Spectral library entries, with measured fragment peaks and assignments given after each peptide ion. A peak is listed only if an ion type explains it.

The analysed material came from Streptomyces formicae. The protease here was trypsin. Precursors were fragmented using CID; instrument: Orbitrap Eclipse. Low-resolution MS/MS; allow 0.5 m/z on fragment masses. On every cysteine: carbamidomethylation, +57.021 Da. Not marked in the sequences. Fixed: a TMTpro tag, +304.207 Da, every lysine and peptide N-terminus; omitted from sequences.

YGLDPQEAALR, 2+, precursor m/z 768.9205
440.3 4 a_1
468.3 6 b_1
535.4 4 y_10^2
638.4 3 b_3
753.5 97 b_4
754.3 10 b_4 isotope
760.0 14 parent-H2O^2
784.5 100 y_7
785.4 14 y_7 isotope
1069.6 7 y_10
1070.5 3 y_10 isotope
1107.5 3 b_7
1362.7 4 b_10
Match probability: 99%